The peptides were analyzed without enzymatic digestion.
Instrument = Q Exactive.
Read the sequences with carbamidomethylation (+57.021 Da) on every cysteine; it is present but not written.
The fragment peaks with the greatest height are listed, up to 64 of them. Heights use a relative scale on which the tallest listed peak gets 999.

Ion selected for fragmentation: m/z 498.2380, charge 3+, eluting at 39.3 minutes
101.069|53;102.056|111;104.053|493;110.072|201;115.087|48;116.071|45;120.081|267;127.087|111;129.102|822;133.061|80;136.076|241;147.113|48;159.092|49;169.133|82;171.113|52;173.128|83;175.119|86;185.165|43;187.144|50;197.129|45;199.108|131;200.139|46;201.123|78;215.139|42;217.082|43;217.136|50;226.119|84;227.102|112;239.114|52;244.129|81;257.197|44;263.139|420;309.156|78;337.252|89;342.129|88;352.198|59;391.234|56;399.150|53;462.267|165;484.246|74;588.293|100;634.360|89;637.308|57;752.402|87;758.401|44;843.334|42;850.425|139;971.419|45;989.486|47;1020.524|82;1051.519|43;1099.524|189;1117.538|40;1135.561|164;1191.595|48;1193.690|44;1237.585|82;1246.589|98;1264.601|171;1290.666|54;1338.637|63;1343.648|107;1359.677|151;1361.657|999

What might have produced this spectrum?
MPEDGLSEDKKPF (very high)

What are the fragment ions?
102.06 is imm. E; 104.05 is imm. M; 120.08 is imm. F; 263.14 is y2; 342.13 is PED internal; 391.23 is y3; 399.15 is PEDG internal; 634.36 is y5; 850.43 is y7; 1020.52 is y9; 1117.54 is y10-H2O; 1135.56 is y10; 1246.59 is y11-H2O; 1264.60 is y11; 1343.65 is y12-H2O; 1361.66 is y12

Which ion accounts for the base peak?
Ion: y12. m/z: 1361.657. Corresponds to the last 12 residues (PEDGLSEDKKPF), charge 1+.

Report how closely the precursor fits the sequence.
That is an error of +0.4 ppm, since the calculated m/z is 498.2378.

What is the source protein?
Caldesmon 1 (Cald1, E9QA15), residues 598 to 610.

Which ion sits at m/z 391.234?
m/z 391.234, ion y3, the last 3 residues (KPF), charge 1+.